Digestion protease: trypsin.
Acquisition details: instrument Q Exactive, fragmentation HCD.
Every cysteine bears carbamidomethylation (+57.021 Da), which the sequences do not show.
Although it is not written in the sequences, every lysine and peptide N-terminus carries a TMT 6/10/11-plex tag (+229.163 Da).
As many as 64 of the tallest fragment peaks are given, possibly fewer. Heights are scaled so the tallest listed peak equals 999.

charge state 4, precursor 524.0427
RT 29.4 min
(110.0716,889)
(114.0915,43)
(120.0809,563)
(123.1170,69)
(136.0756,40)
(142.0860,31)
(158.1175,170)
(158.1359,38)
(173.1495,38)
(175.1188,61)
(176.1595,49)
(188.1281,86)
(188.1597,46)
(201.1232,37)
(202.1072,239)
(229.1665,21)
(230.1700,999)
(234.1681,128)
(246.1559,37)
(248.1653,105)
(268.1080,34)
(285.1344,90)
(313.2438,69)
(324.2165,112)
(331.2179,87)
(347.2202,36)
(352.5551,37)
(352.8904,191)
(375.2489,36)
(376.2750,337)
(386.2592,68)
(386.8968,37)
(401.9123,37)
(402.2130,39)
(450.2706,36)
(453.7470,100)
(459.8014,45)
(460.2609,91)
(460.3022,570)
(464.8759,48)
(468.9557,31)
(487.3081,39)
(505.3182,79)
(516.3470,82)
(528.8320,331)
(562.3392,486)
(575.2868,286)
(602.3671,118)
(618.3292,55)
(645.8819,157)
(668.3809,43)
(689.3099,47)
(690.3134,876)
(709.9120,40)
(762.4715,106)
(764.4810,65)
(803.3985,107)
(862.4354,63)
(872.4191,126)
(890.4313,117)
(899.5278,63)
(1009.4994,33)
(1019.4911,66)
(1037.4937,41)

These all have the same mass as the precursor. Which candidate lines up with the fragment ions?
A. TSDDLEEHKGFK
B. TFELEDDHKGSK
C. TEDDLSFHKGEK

The peptide is TEDDLSFHKGEK (C). The matched b and y ions number 6 for A, 2 for B and 16 for C.

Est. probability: 0.99
Annotation:
ion	m/z
y1	376.2750
y2	505.3182
y3	562.3392
y4++	460.3022
y5++	528.8320
y5+++	352.8904
y6++	602.3671
y6+++	401.9123
y7++	645.8819
b1	331.2179
b2	460.2609
b3	575.2868
b4	690.3134
b5	803.3985
b6	890.4313
b7	1037.4937
y2-H2O	487.3081
b6-H2O	872.4191
b7-H2O	1019.4911
a6	862.4354
a7	1009.4994
internal LS	201.1232
internal FH	285.1344
immonium H	110.0716
immonium F	120.0809
whole tag	230.1700